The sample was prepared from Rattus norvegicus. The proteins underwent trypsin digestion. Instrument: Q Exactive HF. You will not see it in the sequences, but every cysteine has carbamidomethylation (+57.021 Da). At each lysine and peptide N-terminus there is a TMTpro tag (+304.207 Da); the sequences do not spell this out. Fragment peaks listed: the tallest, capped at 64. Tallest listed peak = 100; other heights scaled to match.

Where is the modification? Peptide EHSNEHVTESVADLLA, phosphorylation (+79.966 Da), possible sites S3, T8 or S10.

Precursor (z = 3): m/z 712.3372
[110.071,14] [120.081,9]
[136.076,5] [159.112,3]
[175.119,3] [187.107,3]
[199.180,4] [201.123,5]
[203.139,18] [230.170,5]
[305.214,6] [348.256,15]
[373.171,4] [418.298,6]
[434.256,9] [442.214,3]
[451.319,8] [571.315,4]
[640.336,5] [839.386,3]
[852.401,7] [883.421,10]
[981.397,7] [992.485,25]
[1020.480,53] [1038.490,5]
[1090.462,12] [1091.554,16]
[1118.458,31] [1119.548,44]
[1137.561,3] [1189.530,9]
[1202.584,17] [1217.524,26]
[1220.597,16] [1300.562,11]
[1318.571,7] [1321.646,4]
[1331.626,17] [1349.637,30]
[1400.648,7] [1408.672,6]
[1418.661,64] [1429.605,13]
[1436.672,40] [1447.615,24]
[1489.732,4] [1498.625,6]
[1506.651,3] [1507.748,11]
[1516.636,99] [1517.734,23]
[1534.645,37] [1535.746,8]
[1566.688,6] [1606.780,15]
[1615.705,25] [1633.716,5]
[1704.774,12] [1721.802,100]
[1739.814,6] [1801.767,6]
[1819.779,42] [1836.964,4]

EHS(ph)NEHVTESVADLLA, with S3 as the site. Ion(s) b5+ at 981.397, b6+ at 1118.458 and b7+ at 1217.524: match for S3, no match for T8. Putting the modification on S3 matches b6+ at 1118.458, b7+ at 1217.524 and b9+ at 1447.615; putting it on S10 does not.

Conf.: 99%
Fragment assignments:
mz,ion
110.071,immonium H
159.112,SV-CO internal
187.107,SV internal
201.123,VT internal
203.139,y2+
305.214,tag ion
373.171,SVAD internal
434.256,b1+
442.214,b5-H3PO4++
571.315,b2+
640.336,b3-H3PO4+
883.421,b5-H3PO4+
981.397,b5+
1020.480,b6-H3PO4+
1090.462,a6+
1118.458,b6+
1119.548,b7-H3PO4+
1189.530,a7+
1217.524,b7+
1220.597,b8-H3PO4+
1300.562,b8-H2O+
1318.571,b8+
1349.637,b9-H3PO4+
1429.605,b9-H2O+
1436.672,b10-H3PO4+
1447.615,b9+
1506.651,a10+
1516.636,b10-H2O+
1534.645,b10+
1535.746,b11-H3PO4+
1606.780,b12-H3PO4+
1615.705,b11-H2O+
1633.716,b11+
1721.802,b13-H3PO4+
1801.767,b13-H2O+
1819.779,b13+